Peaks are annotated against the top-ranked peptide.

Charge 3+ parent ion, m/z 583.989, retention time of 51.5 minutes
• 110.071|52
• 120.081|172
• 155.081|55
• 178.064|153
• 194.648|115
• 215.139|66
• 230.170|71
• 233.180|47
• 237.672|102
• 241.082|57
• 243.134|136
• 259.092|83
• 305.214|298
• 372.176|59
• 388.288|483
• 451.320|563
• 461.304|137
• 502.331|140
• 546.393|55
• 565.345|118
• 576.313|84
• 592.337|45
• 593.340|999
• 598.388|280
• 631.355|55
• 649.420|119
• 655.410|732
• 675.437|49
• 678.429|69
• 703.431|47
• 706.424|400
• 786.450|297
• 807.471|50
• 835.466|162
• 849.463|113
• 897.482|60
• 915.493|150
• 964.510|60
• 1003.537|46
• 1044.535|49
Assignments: 593.340 b_2, 655.410 y_3, 451.320 y_1, 706.424 b_3, 305.214 intact tag, 786.450 y_4, 598.388 y_2, 120.081 immonium F, 835.466 b_4, 915.493 y_5, 243.134 internal-LE, 565.345 a_2, 576.313 b_2-17, 259.092 internal-EE, 678.429 a_3, 215.139 internal-LE-28, 964.510 b_5, 897.482 y_5-18, 372.176 internal-LEE, 241.082 internal-EE-18, 546.393 internal-K[TMTpro]L, 807.471 a_4, 1044.535 y_6, 675.437 internal-K[TMTpro]LE
Putative peptide: C[Carbamidomethyl]K[TMTpro]LEEMGFK[TMTpro] [99%]
PTMs: carbamidomethylation on C1, a TMTpro tag on K2 and a TMTpro tag on K9 | Molecular formula: C65[13C]14H130N14[15N]4O21S2 | Monoisotopic mass: 1748.9450 Da | Explained intensity: 74% | Backbone bonds with an ion: 7 of 8 | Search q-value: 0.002 | Measured neutral mass: 1748.945 Da | Residues the ladder does not order: C1-K2

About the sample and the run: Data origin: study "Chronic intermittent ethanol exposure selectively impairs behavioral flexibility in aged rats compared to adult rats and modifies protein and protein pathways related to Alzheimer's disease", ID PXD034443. The sample originates from Rattus norvegicus. Conditions of this sample: material: hippocampus; time: aged (70 weeks old at start); tmt mix: ethanol gavage and water gavage rats; fraction: 3. Enzymatic digestion was performed using trypsin. Mass spectrometer used: Q Exactive HF.